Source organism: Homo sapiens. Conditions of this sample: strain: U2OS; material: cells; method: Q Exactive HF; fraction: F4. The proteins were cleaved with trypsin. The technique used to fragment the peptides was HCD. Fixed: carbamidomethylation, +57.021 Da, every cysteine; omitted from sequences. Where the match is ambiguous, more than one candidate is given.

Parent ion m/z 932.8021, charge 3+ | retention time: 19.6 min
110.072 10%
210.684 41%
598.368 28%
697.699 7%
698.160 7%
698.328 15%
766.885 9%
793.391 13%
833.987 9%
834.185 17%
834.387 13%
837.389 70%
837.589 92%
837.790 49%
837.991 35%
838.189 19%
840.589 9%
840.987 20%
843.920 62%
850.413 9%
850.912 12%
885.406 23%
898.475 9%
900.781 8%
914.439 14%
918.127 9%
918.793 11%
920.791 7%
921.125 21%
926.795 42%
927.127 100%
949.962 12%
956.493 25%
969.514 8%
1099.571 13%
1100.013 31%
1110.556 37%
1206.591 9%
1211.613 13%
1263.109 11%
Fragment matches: 598.368 -> y5, 898.475 -> y8, 969.514 -> y9, 1211.613 -> y11, 766.885 -> y14++, 843.920 -> y16++, 956.493 -> y18++, 885.406 -> b8, 1110.556 -> b10, 793.391 -> b15++, 850.413 -> b16++, 914.439 -> b17++, 949.962 -> b18++, 1100.013 -> b21++, 1263.109 -> b24++, 926.795 -> precursor-H2O+++, 927.127 -> precursor-NH3+++, 110.072 -> H immonium, 850.912 -> b16++ iso1
Candidate sequences:
  PSGQTEREPKPGPSHNQAANDIVNPR - 0.90
Calculated monoisotopic mass: 2795.3699 Da | Precursor error: +5.2 ppm | Matched intensity: 49% | Source protein: E3 ubiquitin-protein ligase RNF216 (RNF216, Q9NWF9) | Residues: 91-116 | Organism: Homo sapiens